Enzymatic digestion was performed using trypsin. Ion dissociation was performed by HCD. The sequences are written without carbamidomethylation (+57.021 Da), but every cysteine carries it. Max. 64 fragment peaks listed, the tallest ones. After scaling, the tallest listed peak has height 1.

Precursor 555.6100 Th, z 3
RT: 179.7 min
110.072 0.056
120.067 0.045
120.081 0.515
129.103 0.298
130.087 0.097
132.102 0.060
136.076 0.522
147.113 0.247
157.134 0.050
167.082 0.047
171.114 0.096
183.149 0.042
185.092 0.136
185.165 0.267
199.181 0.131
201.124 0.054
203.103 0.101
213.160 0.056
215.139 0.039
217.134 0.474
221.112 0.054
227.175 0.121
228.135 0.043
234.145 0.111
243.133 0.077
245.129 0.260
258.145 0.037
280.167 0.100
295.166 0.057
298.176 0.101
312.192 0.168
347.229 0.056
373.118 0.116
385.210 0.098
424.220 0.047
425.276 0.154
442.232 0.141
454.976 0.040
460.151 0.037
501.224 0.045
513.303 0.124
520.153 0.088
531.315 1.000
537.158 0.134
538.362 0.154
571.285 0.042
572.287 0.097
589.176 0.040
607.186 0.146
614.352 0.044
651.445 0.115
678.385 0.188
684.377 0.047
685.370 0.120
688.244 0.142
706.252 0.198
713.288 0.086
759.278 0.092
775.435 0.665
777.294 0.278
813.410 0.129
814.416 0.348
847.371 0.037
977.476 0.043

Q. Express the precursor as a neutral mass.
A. A neutral mass of 1663.808 Da follows from (m/z − 1.00728) × 3.

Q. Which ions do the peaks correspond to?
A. imm. F at 120.08; y1-H2O at 129.10; y1-NH3 at 130.09; y1 at 147.11; internal PS-H2O at 167.08; internal VA at 171.11; internal PS at 185.09; internal SI at 201.12; internal PF-CO at 217.13; y2 at 234.15; internal PF at 245.13; internal SVA at 258.15; internal PSI-H2O at 280.17; internal PSI at 298.18; y3 at 347.23; internal PDC at 373.12; internal PSIS at 385.21; internal PDCS at 460.15; y5-H2O at 513.30; b4 at 520.15; y5 at 531.32; b5-H2O at 589.18; b5 at 607.19; y6 at 678.39; b6-H2O at 688.24; b6 at 706.25; b7-H2O at 759.28; y7 at 775.44; b7 at 777.29

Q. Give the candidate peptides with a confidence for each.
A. M[Oxidation]PDCSVALPFPSISK (high)

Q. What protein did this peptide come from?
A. Mediator of DNA damage checkpoint protein 1 (MDC1, Q14676), residues 59 to 73.